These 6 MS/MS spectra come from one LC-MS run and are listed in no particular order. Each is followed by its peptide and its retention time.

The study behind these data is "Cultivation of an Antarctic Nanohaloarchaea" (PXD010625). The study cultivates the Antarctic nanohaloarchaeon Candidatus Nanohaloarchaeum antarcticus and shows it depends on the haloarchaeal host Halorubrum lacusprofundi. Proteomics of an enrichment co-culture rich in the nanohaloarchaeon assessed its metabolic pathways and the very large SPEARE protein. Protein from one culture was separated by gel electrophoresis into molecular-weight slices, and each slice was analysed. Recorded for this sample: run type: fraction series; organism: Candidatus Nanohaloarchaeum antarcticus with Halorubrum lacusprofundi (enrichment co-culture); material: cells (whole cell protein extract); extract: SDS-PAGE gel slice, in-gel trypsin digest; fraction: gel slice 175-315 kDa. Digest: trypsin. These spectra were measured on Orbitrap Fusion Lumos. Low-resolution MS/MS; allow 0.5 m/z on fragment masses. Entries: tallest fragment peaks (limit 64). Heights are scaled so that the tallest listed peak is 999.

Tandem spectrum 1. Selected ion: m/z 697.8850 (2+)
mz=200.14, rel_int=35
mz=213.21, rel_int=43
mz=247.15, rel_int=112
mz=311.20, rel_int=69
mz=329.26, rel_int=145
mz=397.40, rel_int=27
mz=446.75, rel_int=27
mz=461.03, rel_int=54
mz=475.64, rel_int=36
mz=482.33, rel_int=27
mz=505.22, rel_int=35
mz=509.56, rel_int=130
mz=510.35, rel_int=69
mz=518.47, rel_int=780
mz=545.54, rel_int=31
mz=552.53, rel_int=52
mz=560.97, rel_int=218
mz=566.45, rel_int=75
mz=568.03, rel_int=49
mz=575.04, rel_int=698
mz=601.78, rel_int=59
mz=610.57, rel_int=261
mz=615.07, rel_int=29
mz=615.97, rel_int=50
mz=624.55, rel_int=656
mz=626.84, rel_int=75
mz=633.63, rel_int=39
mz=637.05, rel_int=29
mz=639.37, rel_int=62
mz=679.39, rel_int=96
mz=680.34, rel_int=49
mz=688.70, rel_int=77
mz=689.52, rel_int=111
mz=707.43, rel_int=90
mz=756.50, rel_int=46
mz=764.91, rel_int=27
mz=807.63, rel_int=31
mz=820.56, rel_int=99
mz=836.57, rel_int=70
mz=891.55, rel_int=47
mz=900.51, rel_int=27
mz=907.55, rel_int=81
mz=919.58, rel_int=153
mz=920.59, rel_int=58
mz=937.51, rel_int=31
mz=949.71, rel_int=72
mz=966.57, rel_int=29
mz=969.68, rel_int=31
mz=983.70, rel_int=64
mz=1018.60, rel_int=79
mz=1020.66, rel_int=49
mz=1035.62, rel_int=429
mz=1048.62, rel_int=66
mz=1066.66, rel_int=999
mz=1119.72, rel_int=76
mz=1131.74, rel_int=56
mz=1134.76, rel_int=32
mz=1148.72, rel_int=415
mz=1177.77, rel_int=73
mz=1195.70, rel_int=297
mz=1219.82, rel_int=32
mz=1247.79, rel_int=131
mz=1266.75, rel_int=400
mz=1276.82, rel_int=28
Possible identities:
1. KAEPGRPAIDIVE, probability 99%
Matched peaks: y10 = 1066.66, b10^2 = 518.47, b11^2 = 575.04, b12^2 = 624.55, b10 = 1035.62, b11 = 1148.72, y12 = 1266.75, y11 = 1195.70, b3 = 329.26, b12 = 1247.79, b10-18^2 = 509.56, y2 = 247.15, b10-17 = 1018.60, y11-18 = 1177.77, b3-18 = 311.20, y10-18 = 1048.62, b6 = 639.37, b9 = 920.59, b11-17 = 1131.74, y7 = 756.50, b2 = 200.14, a12 = 1219.82, b8 = 807.63, y9 = 969.68
RT: 28.4 min

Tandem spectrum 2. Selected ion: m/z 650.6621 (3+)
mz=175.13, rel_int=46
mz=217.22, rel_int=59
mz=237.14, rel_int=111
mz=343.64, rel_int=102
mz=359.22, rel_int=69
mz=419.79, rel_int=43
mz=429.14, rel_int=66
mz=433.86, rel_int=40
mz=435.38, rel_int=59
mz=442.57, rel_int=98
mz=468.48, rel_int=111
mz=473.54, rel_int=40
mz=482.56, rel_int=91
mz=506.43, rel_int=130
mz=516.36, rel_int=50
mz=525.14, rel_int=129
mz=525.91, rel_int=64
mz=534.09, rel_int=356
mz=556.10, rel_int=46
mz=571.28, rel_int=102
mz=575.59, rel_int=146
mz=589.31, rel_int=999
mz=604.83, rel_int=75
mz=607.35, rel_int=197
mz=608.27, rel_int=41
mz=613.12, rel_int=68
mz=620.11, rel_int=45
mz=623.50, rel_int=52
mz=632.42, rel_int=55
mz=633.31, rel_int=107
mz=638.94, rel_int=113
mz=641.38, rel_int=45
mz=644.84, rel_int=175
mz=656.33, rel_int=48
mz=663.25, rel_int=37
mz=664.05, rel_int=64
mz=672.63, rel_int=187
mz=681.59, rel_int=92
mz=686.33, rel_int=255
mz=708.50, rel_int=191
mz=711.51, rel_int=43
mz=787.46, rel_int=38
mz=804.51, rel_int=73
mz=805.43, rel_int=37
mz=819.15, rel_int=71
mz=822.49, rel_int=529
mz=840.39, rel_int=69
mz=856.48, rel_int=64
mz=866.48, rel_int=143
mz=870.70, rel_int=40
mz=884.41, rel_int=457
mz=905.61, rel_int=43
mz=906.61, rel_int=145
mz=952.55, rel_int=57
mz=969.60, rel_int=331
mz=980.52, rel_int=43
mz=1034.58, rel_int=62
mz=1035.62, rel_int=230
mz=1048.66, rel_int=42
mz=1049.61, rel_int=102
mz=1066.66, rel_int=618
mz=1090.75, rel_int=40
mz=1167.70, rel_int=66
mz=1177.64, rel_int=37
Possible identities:
1. TRTDDPPTPFNTTAFIR, probability 99%
Matched peaks: b5 = 589.31, y9 = 1066.66, y7 = 822.49, b8 = 884.41, y9^2 = 534.09, y8 = 969.60, b6 = 686.33, y5 = 607.35, y6 = 708.50, b12^2 or y12-18^2 = 672.63, precursor-18^3 = 644.84, y10-18^2 = 575.59, b8-18 = 866.48, y4 = 506.43, y11^2 = 633.31, b6^2 = 343.64, b5-18 = 571.28, y9-17 = 1049.61, b8^2 = 442.57, y12^2 = 681.59, y7-18 = 804.51, b3 = 359.22, y10 = 1167.70, y3 = 435.38, y8-17 = 952.55, y1 = 175.13, y5+i = 608.27, y14-18^2 = 787.46
RT: 33.7 min

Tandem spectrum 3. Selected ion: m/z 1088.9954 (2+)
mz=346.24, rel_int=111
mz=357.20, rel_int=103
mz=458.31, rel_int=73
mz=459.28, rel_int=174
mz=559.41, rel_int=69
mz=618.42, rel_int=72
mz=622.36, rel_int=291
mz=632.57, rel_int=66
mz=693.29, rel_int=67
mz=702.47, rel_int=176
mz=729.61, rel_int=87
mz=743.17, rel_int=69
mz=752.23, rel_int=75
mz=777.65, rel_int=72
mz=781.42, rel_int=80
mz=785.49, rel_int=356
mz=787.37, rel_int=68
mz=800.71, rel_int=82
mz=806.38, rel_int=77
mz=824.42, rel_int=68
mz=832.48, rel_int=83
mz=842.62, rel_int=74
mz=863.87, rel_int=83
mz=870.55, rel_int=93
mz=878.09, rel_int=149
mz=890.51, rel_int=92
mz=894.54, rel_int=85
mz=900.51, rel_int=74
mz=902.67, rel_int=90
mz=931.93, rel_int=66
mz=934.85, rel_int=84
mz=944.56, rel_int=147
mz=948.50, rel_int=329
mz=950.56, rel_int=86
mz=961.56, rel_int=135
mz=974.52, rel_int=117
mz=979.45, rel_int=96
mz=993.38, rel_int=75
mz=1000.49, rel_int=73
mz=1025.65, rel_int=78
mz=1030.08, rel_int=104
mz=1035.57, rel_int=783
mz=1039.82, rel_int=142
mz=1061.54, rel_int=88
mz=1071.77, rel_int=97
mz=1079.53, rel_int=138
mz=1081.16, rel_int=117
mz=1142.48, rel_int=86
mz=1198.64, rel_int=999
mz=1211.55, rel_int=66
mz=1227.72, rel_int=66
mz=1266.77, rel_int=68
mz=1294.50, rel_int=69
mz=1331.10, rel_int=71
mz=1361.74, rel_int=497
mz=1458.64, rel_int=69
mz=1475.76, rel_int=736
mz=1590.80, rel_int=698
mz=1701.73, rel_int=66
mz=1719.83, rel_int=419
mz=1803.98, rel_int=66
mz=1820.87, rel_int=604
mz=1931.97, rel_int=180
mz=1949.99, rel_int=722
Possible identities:
1. VKETEDNYYSYYYLNGR, probability 99%
Matched peaks: y9 = 1198.64, y8 = 1035.57, y11 = 1475.76, y15 = 1949.99, y12 = 1590.80, y14 = 1820.87, y10 = 1361.74, y13 = 1719.83, y6 = 785.49, y7 = 948.50, y5 = 622.36, y15-18 = 1931.97, b6 = 702.47, y4 = 459.28, y16^2 = 1039.82, b8-18 = 961.56, y3 = 346.24, b3 = 357.20, b8 = 979.45, y11-18^2 = 729.61, b9 = 1142.48, b4 = 458.31, a5 = 559.41, y11-17 = 1458.64, b10-18 = 1211.55
RT: 30.6 min

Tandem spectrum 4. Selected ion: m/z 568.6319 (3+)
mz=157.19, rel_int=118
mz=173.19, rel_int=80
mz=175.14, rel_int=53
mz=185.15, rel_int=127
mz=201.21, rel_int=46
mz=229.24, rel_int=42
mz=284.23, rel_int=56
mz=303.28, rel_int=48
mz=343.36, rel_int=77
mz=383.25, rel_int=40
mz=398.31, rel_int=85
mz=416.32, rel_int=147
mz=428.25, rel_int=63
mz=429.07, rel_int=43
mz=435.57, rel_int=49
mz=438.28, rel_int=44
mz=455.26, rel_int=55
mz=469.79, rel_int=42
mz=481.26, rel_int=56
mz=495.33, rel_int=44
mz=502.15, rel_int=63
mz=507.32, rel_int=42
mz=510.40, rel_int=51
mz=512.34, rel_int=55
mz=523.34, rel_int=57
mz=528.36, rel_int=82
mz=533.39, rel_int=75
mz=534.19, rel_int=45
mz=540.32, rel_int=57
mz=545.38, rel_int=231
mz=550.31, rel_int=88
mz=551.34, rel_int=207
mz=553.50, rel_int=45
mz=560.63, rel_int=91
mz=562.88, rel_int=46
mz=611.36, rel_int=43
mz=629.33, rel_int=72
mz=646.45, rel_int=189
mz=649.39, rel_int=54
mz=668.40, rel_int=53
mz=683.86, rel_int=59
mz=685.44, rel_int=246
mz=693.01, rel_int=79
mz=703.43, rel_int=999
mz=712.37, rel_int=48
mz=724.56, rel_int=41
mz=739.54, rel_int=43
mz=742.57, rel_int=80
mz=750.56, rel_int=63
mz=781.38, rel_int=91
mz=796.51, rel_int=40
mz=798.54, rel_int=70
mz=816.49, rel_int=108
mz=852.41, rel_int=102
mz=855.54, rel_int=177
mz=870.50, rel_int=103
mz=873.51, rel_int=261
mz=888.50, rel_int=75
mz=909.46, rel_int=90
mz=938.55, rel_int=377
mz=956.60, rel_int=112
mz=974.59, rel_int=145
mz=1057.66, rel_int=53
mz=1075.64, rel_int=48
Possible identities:
1. ALVEDTTTGLGTELQR, probability 99%
Matched peaks: y6 = 703.43, y8 = 873.51, y6-18 = 685.44, y4 = 545.38, y5 = 646.45, y8-18 = 855.54, y3 = 416.32, y9 = 974.59, b2 = 185.15, a2 or y1-18 = 157.19, y9-18 = 956.60, y7 = 816.49, b9-18 = 870.50, y3-18 = 398.31, b5 = 528.36, b9 = 888.50, y7-18 = 798.54, b3 = 284.23, y10-18 = 1057.66, y1 = 175.14, b5-18 = 510.40, b7-18 = 712.37, y10 = 1075.64, y2 = 303.28, b6-18 = 611.36
RT: 31.3 min

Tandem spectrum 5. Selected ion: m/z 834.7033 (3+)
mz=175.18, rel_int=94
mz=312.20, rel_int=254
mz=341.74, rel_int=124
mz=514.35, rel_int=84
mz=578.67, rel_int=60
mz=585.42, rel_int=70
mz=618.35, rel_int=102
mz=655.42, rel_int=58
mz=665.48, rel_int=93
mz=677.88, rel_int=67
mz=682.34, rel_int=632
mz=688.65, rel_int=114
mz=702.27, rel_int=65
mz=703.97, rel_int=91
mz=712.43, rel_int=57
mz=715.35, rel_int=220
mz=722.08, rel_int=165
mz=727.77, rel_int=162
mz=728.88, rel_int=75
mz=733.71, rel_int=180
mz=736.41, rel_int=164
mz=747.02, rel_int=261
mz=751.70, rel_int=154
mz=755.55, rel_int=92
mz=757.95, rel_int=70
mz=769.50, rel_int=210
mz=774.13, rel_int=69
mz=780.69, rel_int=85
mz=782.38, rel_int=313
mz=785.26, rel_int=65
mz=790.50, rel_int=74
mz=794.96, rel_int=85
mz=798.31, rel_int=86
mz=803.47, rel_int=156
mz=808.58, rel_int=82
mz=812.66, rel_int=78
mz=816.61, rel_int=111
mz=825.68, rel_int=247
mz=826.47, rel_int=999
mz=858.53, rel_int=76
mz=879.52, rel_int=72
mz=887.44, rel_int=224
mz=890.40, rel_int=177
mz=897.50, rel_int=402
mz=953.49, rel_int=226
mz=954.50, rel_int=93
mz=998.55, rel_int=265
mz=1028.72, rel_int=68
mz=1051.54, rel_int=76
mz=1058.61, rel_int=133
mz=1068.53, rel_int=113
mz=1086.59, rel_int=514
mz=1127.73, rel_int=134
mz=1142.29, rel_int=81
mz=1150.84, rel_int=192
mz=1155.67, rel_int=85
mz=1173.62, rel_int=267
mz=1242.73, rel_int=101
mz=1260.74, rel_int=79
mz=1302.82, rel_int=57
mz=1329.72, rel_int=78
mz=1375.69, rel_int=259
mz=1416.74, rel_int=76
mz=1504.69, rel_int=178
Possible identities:
1. TTEDAERSPVSSDETAGSPASDHR, probability 99%
Matched peaks: y8 = 826.47, y6 = 682.34, b10 = 1086.59, y9 = 897.50, b11 = 1173.62, y10 = 998.55, b13 = 1375.69, y2 = 312.20, y7 = 769.50, y22^2 = 1150.84, b14 = 1504.69, b8 = 890.40, b7 or b15^2 = 803.47, y11 = 1127.73, a10 = 1058.61, y6^2 = 341.74, b13^2 = 688.65, b10-18 = 1068.53, y12 or b12-18 = 1242.73, y1 = 175.18, y13^2 = 665.48, b23-18^2 or b11-18 = 1155.67, y4 = 514.35, b12 = 1260.74, y13 = 1329.72, y14 = 1416.74, b17-18^2 = 858.53, y9-18 = 879.52, y5 = 585.42, y20^2 = 1028.72
RT: 21.9 min

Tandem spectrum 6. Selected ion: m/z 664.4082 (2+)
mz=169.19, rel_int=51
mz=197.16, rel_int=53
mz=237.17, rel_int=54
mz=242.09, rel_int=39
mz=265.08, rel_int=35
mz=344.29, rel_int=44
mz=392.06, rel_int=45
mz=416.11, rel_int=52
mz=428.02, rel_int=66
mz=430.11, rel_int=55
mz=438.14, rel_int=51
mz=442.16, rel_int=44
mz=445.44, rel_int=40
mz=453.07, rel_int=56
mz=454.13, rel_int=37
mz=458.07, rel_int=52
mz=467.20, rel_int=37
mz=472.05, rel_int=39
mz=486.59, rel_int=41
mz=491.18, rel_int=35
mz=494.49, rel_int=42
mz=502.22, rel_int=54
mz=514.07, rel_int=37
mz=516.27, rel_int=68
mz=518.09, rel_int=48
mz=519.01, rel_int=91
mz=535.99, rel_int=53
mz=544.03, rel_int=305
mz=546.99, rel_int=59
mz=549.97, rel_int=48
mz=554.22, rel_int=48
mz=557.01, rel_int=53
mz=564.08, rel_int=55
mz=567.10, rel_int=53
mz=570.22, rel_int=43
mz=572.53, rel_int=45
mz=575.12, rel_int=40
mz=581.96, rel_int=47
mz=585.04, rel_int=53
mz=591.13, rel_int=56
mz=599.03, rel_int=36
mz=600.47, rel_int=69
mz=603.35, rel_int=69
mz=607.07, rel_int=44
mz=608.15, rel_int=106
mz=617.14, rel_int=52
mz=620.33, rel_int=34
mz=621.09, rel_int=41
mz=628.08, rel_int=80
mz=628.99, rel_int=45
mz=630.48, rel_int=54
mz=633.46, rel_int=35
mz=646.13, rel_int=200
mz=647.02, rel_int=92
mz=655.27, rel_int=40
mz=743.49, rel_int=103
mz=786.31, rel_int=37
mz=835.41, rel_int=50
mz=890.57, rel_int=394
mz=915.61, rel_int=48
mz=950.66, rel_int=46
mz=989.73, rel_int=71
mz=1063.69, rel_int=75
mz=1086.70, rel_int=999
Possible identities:
1. LKPVFLNLLDR, probability 99%
Matched peaks: y9 = 1086.70, y7 = 890.57, y9^2 = 544.03, y10^2 = 608.15, y6 = 743.49, y8 = 989.73, y4 = 516.27, y5 = 630.48
RT: 37.5 min